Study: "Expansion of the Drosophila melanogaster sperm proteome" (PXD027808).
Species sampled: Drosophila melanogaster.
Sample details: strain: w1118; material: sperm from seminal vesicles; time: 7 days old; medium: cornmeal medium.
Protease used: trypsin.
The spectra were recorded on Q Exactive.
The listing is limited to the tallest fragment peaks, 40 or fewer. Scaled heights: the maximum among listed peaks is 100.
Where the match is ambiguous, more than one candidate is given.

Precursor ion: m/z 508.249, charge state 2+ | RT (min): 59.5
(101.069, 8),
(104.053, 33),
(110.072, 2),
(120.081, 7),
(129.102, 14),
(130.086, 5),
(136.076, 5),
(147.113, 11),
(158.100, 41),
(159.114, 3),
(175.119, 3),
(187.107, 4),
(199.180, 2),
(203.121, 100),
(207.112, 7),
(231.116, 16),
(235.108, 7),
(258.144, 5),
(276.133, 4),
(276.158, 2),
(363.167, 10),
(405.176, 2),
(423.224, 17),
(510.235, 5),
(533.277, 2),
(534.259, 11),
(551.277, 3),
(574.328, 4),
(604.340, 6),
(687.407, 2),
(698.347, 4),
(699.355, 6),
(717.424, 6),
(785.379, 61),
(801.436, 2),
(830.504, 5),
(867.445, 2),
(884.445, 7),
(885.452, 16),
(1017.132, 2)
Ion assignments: 147.113: y_1 +K, 276.158: y_2 +E, 423.224: y_3 +F, 551.277: y_4 +Q, 698.347: y_5 +F, 785.379: y_6 +S, 884.445: y_7 +V, 231.116: b_2 +MV, 129.102: y_1-H2O, 130.086: y_1-NH3, 258.144: y_2-H2O, 533.277: y_4-H2O, 534.259: y_4-NH3, 203.121: a_2, 159.114: VS-CO internal, 187.107: VS internal, 207.112: SF-CO internal, 235.108: SF internal, 276.133: FQ internal, 363.167: SFQ internal, 405.176: QFE internal, 510.235: SFQF internal, 101.069: immonium Q, 104.053: immonium M, 120.081: immonium F
Putative peptide: MVSFQFEK (0.99)
Modifications: none
Chemical formula: C47H70N10O13S
Calculated monoisotopic mass: 1014.4845 Da
Share of listed intensity explained: 77%
Cleavages seen: 7 of 7
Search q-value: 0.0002
Protein match: Male fertility factor kl5 (kl-5, Q5LJN5)
Protein positions: 513-520
Neutral mass: 1014.483 Da
Residues the ladder does not order: none